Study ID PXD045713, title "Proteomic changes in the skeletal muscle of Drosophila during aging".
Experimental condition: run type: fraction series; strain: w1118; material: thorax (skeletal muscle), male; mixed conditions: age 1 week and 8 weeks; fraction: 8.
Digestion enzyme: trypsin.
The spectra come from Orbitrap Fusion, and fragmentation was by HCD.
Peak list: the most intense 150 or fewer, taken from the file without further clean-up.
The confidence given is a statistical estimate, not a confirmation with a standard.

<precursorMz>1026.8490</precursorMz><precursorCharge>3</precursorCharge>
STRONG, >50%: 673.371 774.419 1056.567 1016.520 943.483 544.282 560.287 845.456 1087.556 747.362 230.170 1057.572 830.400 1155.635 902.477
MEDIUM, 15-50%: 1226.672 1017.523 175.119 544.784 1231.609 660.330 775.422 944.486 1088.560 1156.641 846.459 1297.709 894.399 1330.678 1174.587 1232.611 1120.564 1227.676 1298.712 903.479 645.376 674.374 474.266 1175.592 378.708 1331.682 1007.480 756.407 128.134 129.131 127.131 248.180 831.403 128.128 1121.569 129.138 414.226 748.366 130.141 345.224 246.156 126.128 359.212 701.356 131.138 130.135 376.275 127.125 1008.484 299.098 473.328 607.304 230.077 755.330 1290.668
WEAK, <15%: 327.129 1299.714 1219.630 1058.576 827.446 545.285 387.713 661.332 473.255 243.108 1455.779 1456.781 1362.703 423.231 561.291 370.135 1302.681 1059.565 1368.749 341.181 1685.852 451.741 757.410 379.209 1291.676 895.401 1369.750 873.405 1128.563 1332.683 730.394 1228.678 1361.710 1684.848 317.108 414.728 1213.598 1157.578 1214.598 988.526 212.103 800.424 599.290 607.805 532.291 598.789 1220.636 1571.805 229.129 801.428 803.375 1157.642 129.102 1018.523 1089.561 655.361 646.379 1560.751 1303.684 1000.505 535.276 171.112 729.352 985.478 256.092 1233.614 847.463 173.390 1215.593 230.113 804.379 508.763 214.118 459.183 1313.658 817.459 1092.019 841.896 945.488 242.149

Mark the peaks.
175.119 is y1 +R, 246.156 is y2 +A, 345.224 is y3 +V, 474.266 is y4 +E, 660.330 is y6 +GE, 747.362 is y7 +S, 894.399 is y8 +M[+15.9949], 1007.480 is y9 +L, 1120.564 is y10 +L, 1219.630 is y11 +V, 1290.668 is y12 +A, 1361.710 is y13 +A, 359.212 is b1 +[+229.1629]-E, 473.255 is b3 +GG, 560.287 is b4 +S, 673.371 is b5 +I, 774.419 is b6 +T, 845.456 is b7 +A, 902.477 is b8 +G, 1016.520 is b9 +N, 1087.556 is b10 +A, 1174.587 is b11 +S, 1231.609 is b12 +G, 1330.678 is b13 +V, 229.129 is y2-NH3, 729.352 is y7-H2O, 830.400 is y8-CH4SO, 943.483 is y9-CH4SO, 1056.567 is y10-CH4SO, 1155.635 is y11-CH4SO, 1226.672 is y12-CH4SO, 1297.709 is y13-CH4SO, 1368.749 is y14-CH4SO, 1455.779 is y15-CH4SO, 1684.848 is y17-CH4SO, 655.361 is b5-H2O, 756.407 is b6-H2O, 827.446 is b7-H2O, 1213.598 is b12-H2O, 1313.658 is b13-NH3, 532.291 is a4, 645.376 is a5, 817.459 is a7, 988.526 is a9, 1059.565 is a10, 1302.681 is a13, 171.112 is AV internal, 212.103 is TAG-H2O internal, 214.118 is VN internal, 230.077 is ND internal, 230.113 is TAG internal, 242.149 is AAV internal, 243.108 is AGN internal, 299.098 is NDS-H2O internal, 317.108 is NDS internal, 230.170 is intact tag, 126.128 is reporter ion, 127.125 is reporter ion, 127.131 is reporter ion, 128.128 is reporter ion, 128.134 is reporter ion, 129.131 is reporter ion, 129.138 is reporter ion, 130.135 is reporter ion, 130.141 is reporter ion, 131.138 is reporter ion, 561.291 is b4 isotope, 646.379 is a5 isotope, 661.332 is y6 isotope, 674.374 is b5 isotope, 748.366 is y7 isotope, 757.410 is b6-H2O isotope, 775.422 is b6 isotope, 831.403 is y8-CH4SO isotope, 846.459 is b7 isotope, 847.463 is b7 2nd isotope, 895.401 is y8 isotope, 903.479 is b8 isotope, 944.486 is y9-CH4SO isotope, 945.488 is y9-CH4SO 2nd isotope, 1008.484 is y9 isotope, 1017.523 is b9 isotope, 1018.523 is b9 2nd isotope, 1057.572 is y10-CH4SO isotope, 1058.576 is y10-CH4SO 2nd isotope, 1088.560 is b10 isotope, 1089.561 is b10 2nd isotope, 1121.569 is y10 isotope, 1156.641 is y11-CH4SO isotope, 1157.642 is y11-CH4SO 2nd isotope, 1175.592 is b11 isotope, 1214.598 is b12-H2O isotope, 1215.593 is b12-H2O 2nd isotope, 1220.636 is y11 isotope, 1227.676 is y12-CH4SO isotope, 1228.678 is y12-CH4SO 2nd isotope, 1232.611 is b12 isotope, 1233.614 is b12 2nd isotope, 1291.676 is y12 isotope, 1298.712 is y13-CH4SO isotope, 1299.714 is y13-CH4SO 2nd isotope, 1303.684 is a13 isotope, 1331.682 is b13 isotope, 1332.683 is b13 2nd isotope, 1362.703 is y13 isotope, 1369.750 is y14-CH4SO isotope, 1456.781 is y15-CH4SO isotope, 1685.852 is y17-CH4SO isotope

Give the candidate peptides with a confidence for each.
- [+229.1629]-EGGSITAGNASGVNDSAAAVLLM[+15.9949]SGEEVAR | 99%

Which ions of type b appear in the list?
b1, b3, b4, b5, b6, b7, b8, b9, b10, b11, b12 and b13.